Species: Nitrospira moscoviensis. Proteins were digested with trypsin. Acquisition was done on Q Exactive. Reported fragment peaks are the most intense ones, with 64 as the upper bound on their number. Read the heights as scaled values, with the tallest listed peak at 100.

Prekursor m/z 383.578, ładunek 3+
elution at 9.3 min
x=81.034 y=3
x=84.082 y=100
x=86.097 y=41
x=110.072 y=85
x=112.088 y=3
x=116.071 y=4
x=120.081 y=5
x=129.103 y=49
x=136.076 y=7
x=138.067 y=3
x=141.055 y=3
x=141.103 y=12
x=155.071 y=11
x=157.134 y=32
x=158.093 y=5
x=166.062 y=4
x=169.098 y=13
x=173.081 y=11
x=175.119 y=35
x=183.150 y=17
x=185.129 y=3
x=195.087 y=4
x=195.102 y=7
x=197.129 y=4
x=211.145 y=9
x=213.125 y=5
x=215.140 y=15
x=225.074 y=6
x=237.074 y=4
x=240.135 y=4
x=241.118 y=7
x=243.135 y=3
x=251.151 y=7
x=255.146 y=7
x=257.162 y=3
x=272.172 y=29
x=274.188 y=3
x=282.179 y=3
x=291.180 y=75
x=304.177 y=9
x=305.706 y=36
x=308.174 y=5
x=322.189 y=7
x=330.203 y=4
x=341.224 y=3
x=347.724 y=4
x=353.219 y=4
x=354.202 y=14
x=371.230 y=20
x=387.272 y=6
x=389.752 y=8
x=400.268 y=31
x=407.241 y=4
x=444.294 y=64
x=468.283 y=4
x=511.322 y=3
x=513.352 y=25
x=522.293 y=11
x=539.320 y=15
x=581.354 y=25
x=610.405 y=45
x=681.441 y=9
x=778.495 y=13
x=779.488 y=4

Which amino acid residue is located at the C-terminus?
Arginine, i.e. R.

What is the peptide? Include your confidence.
KELPAPIKPR - 99%

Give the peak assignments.
  175.119 y1
  272.172 y2
  400.268 y3
  513.352 y4
  610.405 y5
  305.706 y5²⁺
  681.441 y6
  341.224 y6²⁺
  778.495 y7
  389.752 y7²⁺
  371.230 b3
  468.283 b4
  539.320 b5
  158.093 y1-NH3
  255.146 y2-NH3
  240.135 b2-H2O
  241.118 b2-NH3
  353.219 b3-H2O
  354.202 b3-NH3
  522.293 b5-NH3
  511.322 a5
  282.179 internal LPA
  84.082 immonium K-NH3
  86.097 immonium L/I
  112.088 immonium R-NH3

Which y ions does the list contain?
y1, y2, y3, y4, y5, y6 and y7.

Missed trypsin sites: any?
1, C-terminal to K1.

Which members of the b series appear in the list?
b3, b4 and b5.